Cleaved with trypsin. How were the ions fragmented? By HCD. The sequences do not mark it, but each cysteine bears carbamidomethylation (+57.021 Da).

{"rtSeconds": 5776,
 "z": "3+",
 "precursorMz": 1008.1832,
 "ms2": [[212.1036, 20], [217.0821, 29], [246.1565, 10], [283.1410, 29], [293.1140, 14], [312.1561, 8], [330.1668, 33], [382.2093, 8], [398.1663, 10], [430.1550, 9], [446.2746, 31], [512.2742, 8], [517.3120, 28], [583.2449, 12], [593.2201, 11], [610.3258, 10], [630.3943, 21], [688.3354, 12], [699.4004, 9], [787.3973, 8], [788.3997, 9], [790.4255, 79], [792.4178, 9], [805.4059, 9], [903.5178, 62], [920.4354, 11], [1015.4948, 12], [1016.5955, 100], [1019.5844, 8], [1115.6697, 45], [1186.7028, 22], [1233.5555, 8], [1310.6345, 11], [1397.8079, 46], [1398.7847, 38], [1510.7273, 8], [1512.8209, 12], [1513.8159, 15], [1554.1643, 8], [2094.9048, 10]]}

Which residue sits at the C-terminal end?
The residue is arginine (R).

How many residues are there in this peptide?
27 amino acid residues.

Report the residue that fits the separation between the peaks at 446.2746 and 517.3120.
It works out to 71.0374, which fits alanine (A) (residue mass 71.0371).

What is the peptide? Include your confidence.
SELFQTVDLYEGQDPNAVLICLASLAR (confidence 99%)

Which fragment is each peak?
1016.5955	y9
790.4255	y7
903.5178	y8
1397.8079	y13
1115.6697	y10
330.1668	b3
446.2746	y4
217.0821	b2
283.1410	int(PNA)
517.3120	y5
1186.7028	y11
630.3943	y6
212.1036	int(PN)
1513.8159	y14 isotope
293.1140	int(YE)
1512.8209	y14
688.3354	b6-H2O
920.4354	b8
246.1565	y2
398.1663	int(GQDP)
805.4059	b7
699.4004	y13^2+
430.1550	int(EGQD)
787.3973	b7-H2O
1510.7273	b13
312.1561	b3-H2O
382.2093	int(PNAV)

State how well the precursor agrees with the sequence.
Computed m/z 1008.1779, giving +5.3 ppm error.

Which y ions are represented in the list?
y2, y4, y5, y6, y7, y8, y9, y10, y11, y13 and y14.

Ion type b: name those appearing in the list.
b2, b3, b7, b8 and b13.

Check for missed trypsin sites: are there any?
None.